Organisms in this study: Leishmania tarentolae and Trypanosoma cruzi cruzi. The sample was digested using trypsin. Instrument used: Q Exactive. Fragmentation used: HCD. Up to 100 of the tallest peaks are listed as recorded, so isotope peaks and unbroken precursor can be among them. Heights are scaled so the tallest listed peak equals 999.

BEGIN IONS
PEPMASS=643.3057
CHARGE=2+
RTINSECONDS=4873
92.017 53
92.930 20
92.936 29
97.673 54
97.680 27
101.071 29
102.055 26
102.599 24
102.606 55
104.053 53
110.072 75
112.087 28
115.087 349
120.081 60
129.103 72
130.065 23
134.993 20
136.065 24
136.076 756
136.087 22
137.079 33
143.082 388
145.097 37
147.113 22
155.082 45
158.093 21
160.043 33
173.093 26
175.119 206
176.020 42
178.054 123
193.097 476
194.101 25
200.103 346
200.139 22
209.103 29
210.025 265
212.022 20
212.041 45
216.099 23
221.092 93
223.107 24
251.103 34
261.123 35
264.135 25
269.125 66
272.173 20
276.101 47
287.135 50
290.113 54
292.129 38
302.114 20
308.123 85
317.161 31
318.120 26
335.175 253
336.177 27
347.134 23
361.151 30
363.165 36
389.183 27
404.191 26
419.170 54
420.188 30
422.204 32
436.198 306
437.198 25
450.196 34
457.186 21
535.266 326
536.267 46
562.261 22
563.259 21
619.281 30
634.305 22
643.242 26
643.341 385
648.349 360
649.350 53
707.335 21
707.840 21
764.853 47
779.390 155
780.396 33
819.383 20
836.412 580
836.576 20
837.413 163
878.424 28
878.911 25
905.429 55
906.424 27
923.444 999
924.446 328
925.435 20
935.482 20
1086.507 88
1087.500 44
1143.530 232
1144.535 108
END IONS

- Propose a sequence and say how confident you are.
  AAGYSGMLVTC(cam)R - 0.99

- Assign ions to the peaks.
  175.119: y1 | 436.198: y3 | 535.266: y4 | 648.349: y5 | 779.390: y6 | 836.412: y7 | 923.444: y8 | 1086.507: y9 | 1143.530: y10 | 143.082: b2 | 200.103: b3 | 363.165: b4 | 450.196: b5 | 158.093: y1-NH3 | 318.120: y2-NH3 | 419.170: y3-NH3 | 819.383: y7-NH3 | 905.429: y8-H2O | 115.087: a2 | 422.204: a5 | 634.305: parent-H2O^2 | 193.097: internal GY-CO | 221.092: internal GY | 223.107: internal YS-CO | 251.103: internal YS | 276.101: internal SGM | 290.113: internal GYS-H2O | 292.129: internal AGY | 308.123: internal GYS | 361.151: internal VTC(cam) | 389.183: internal SGML | 104.053: imm M | 112.087: imm R-NH3 | 136.076: imm Y | 137.079: imm Y isotope | 194.101: internal GY-CO isotope | 437.198: y3 isotope | 536.267: y4 isotope | 649.350: y5 isotope | 780.396: y6 isotope | 837.413: y7 isotope | 924.446: y8 isotope | 1087.500: y9 isotope | 1144.535: y10 isotope

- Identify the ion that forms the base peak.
  The ion at m/z 923.444 is y8, corresponding to the last 8 residues (SGMLVTCR), charge 1+.